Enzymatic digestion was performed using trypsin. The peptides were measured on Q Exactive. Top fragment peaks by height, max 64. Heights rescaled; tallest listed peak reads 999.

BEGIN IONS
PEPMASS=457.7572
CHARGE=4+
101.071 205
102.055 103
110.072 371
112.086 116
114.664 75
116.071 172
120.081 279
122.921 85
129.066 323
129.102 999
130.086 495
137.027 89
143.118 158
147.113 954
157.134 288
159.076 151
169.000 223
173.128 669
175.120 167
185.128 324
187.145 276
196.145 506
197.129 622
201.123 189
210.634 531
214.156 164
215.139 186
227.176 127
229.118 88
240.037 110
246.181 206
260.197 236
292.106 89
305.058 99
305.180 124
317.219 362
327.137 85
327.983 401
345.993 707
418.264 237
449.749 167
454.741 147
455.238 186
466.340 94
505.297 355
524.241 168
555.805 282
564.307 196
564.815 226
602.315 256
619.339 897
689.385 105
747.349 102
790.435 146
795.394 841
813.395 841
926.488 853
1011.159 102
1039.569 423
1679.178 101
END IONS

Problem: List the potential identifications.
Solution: SRPYHATLLAVNSTGLK, probability 0.99

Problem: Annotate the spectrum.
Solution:
- 110.072: imm. H
- 112.086: imm. R-NH3
- 129.102: y1-H2O
- 130.086: y1-NH3
- 147.113: y1
- 157.134: int. LA-CO
- 159.076: int. TG
- 185.128: int. LA
- 187.145: int. TL-CO
- 197.129: int. TL-H2O
- 201.123: y4-NH3²⁺
- 215.139: int. TL
- 227.176: int. LL
- 260.197: y2
- 317.219: y3
- 418.264: y4
- 454.741: b8-H2O²⁺
- 455.238: b8-NH3²⁺
- 505.297: y5
- 555.805: b10²⁺
- 602.315: y6-NH3
- 619.339: y6
- 795.394: b7-H2O
- 813.395: b7
- 926.488: b8
- 1039.569: b9

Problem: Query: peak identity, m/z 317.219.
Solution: The annotation at m/z 317.219 is y3, which stands for the last 3 residues (GLK), charge 1+.

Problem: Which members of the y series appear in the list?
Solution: y1, y2, y3, y4, y5 and y6.

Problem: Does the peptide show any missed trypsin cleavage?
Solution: Missed sites: 0.